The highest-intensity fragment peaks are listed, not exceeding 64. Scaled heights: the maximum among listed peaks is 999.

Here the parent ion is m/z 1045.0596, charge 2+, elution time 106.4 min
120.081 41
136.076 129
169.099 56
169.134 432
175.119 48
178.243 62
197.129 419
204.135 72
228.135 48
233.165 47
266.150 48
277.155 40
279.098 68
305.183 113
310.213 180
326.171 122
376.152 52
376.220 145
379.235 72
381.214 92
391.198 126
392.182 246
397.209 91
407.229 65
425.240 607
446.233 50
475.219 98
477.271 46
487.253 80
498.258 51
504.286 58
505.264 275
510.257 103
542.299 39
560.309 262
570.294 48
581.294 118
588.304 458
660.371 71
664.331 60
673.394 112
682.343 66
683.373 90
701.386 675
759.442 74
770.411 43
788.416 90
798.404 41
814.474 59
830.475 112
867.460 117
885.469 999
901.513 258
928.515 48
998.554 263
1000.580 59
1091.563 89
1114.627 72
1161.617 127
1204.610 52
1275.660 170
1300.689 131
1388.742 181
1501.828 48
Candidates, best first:
* PVLDYIINYLPSPVEATGK | 99%
Mods: none
Molecular formula: C98H153N21O29
Monoisotopic mass: 2088.1143 Da
Precursor mass error: -4.6 ppm
Share of listed intensity explained: 81%
Bonds covered: 15 of 18
Explained peaks: imm Y at 136.076, a2 at 169.134, b2 at 197.129, y2 at 204.135, IN internal at 228.135, YI internal at 277.155, DY internal at 279.098, y3 at 305.183, b3 at 310.213, PVE internal at 326.171, y4 at 376.220, PSPV internal at 381.214, INY internal at 391.198, LDY internal at 392.182, PVEA internal at 397.209, b4-H2O at 407.229, b4 at 425.240, y5-H2O at 487.253, PVEAT internal at 498.258, YIIN internal at 504.286, y5 at 505.264, PSPVE internal at 510.257, a5 at 560.309, b5-H2O at 570.294, PSPVEA internal at 581.294, b5 at 588.304, a6 at 673.394, b6-H2O at 683.373, b6 at 701.386, y8-H2O at 770.411, y8 at 788.416, b7 at 814.474, y9-H2O at 867.460, y9 at 885.469, b8 at 928.515, y10 at 998.554, y11 at 1161.617, y12 at 1275.660, b12 at 1388.742, y14 at 1501.828

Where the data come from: The sample was prepared from Moorella thermoacetica ATCC 39073. Sample details: strain: ATCC 39073. Proteolytic enzyme: trypsin. Fragment spectra were generated by HCD and measured on Orbitrap Fusion Lumos.